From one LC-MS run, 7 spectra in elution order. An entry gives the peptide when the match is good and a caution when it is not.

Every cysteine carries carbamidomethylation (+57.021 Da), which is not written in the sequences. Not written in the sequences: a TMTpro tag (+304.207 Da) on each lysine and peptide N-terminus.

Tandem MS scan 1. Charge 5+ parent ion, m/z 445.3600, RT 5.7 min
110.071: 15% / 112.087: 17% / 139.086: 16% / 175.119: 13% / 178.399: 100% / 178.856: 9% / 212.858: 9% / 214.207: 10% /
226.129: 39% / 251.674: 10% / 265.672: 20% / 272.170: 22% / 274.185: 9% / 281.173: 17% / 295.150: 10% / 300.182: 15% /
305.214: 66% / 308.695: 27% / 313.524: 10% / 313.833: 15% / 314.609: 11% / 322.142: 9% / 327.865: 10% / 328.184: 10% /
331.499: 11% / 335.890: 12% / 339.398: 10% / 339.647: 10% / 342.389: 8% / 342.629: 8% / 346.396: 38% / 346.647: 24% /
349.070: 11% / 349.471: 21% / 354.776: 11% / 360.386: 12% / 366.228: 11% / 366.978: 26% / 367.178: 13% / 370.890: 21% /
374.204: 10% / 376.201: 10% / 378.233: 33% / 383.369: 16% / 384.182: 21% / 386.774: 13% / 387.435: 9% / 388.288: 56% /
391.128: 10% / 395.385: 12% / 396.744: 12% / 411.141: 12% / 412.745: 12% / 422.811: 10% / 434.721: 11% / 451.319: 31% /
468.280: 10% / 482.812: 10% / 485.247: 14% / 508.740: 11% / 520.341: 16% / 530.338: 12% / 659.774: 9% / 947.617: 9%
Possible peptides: none found
Measured neutral mass: 2221.764 Da

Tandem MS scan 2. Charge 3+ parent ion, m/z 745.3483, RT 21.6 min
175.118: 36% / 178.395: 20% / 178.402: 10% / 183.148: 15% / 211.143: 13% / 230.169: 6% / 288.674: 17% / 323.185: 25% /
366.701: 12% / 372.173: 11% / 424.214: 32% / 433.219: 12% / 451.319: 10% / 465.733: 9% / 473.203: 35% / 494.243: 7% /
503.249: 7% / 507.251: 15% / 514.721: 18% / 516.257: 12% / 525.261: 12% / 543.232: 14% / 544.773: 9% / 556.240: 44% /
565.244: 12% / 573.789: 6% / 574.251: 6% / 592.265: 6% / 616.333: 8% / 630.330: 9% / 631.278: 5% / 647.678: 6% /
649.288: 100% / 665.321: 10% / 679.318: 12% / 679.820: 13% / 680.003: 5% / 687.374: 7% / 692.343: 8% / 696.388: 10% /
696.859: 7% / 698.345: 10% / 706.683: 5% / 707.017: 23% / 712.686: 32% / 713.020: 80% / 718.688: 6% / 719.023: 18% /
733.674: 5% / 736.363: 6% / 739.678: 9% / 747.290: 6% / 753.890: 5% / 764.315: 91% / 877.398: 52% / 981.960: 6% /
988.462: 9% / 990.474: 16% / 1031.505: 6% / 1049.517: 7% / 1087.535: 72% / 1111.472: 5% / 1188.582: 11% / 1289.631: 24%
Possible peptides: unidentified
Measured neutral mass: 2233.023 Da

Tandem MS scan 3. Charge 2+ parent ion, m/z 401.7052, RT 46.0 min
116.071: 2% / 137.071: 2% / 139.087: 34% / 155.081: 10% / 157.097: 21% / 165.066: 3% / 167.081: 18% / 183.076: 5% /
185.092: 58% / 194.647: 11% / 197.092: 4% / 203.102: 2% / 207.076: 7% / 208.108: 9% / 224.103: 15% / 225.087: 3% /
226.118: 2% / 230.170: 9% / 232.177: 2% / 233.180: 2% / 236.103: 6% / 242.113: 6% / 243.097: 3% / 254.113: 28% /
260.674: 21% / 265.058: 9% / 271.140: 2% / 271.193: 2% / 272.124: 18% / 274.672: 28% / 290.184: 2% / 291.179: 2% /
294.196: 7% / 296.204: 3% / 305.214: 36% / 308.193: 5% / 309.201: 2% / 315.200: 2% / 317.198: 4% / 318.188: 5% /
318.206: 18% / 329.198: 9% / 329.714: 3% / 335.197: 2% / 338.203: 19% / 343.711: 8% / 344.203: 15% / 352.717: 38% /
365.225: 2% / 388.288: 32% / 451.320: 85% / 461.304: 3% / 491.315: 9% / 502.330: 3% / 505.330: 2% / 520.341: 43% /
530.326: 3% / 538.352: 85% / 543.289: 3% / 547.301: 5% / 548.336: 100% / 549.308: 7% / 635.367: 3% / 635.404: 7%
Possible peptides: unidentified
Measured neutral mass: 801.396 Da

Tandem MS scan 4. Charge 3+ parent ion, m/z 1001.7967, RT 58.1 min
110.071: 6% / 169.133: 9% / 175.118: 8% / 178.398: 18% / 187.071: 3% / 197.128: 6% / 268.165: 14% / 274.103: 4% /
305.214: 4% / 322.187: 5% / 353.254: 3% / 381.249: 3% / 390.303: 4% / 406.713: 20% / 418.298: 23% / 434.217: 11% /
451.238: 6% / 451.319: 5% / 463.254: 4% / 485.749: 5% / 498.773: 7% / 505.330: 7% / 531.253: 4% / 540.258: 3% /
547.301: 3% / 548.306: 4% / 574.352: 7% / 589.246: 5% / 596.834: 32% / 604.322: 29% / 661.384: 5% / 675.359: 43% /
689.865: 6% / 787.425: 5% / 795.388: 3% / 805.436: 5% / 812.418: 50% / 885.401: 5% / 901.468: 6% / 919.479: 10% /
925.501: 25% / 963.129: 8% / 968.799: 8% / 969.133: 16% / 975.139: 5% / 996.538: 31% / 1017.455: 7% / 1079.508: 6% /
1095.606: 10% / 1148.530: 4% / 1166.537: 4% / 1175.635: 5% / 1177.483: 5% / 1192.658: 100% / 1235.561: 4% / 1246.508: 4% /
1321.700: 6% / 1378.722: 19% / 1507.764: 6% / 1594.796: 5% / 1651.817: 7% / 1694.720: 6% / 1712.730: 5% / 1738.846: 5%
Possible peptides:
- LSS[+79.9663]SGSNCSSGSEGEPVALHAGICVR as its M+1 isotope, 90%
Explained intensity: 87% | Measured neutral mass: 3002.368 Da (M+1 peak)
Marked peaks: imm(H) at 110.071, internal PV-28 at 169.133, y1 at 175.118, internal EG at 187.071, internal PV at 197.128, internal PVA at 268.165, internal GSE at 274.103, intact tag at 305.214, internal ALH at 322.187, internal PVAL at 381.249, a1 at 390.303, y7(2+) at 406.713, b1 at 418.298, y3 at 434.217, y8(2+) at 463.254, y9(2+) at 498.773, b2 at 505.330, y4 at 547.301, y10(2+) at 548.306, b3-98 at 574.352, y11(2+) at 596.834, y5 at 604.322, b4-98 at 661.384, y6 at 675.359, y13(2+) at 689.865, y7-17 at 795.388, b6-98 at 805.436, y7 at 812.418, b6-18 at 885.401, b7-98 at 919.479, y8 at 925.501, prec-98(3+) at 968.799, prec-98(3+) iso1 at 969.133, y9 at 996.538, b7 at 1017.455, b8-98 at 1079.508, y10 at 1095.606, b9-98 at 1166.537, y11-17 at 1175.635, b8 at 1177.483, y11 at 1192.658, b9-18 at 1246.508, y12 at 1321.700, y13 at 1378.722, y14 at 1507.764, y15 at 1594.796, y16 at 1651.817, b15-98 at 1712.730, y17 at 1738.846

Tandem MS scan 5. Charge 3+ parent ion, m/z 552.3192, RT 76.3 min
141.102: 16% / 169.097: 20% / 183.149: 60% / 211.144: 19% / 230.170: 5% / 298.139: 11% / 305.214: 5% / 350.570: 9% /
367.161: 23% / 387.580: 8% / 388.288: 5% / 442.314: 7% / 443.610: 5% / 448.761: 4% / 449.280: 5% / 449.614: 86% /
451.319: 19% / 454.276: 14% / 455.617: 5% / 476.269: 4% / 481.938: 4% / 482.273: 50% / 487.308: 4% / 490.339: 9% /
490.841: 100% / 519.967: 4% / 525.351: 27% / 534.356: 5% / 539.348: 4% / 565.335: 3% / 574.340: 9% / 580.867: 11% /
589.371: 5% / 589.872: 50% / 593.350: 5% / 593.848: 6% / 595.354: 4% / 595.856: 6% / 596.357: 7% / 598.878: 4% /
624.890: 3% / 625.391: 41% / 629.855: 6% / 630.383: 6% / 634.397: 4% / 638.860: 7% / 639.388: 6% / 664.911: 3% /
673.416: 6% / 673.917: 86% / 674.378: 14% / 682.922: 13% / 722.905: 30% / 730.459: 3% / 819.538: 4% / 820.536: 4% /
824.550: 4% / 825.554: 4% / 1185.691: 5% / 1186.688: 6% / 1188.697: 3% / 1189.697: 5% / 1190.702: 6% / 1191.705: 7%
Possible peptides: unidentified
Measured neutral mass: 1653.936 Da

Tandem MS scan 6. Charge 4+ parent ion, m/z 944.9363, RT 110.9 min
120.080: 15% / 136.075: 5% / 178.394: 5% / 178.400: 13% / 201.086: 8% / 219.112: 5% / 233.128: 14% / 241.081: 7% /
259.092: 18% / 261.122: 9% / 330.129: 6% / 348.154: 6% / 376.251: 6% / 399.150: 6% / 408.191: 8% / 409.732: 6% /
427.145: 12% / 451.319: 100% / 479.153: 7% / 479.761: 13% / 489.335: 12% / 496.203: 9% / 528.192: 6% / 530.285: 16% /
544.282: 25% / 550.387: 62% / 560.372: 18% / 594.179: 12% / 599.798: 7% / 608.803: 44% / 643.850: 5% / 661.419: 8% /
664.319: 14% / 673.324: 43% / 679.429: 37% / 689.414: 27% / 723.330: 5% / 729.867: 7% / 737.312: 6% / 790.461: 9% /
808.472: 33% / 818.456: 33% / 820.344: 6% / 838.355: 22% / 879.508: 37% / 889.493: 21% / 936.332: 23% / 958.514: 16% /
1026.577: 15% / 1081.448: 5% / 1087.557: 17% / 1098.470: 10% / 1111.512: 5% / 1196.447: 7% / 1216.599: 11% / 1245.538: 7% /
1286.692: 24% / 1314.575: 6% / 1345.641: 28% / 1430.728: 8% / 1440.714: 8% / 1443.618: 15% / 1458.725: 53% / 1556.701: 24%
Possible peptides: no peptide assigned
Measured neutral mass: 3775.716 Da

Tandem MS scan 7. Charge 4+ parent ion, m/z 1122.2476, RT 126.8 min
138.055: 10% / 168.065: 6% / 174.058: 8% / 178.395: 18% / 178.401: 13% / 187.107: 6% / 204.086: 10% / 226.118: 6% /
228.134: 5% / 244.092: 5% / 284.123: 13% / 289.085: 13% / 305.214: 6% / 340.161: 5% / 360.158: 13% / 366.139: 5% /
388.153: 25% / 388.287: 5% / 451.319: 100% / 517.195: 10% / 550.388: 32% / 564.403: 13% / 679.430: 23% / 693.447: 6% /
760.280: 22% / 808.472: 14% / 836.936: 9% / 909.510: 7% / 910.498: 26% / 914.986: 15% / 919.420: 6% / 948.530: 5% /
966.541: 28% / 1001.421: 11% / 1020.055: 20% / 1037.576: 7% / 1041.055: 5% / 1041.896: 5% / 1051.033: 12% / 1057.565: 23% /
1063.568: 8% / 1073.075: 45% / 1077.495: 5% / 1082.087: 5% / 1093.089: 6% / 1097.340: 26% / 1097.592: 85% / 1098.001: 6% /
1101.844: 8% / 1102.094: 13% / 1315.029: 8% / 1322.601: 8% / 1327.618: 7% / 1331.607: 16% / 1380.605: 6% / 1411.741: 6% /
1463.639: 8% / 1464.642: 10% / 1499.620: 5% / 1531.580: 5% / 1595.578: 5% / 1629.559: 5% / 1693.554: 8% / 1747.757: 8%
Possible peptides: unassigned
Measured neutral mass: 4484.961 Da

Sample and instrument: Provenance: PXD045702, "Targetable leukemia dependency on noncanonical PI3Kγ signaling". The biological material was derived from Homo sapiens. The sample: extract: phosphopeptide enrichment (Fe-NTA). The protease used was trypsin. How were the spectra acquired? On Orbitrap Fusion Lumos, using HCD.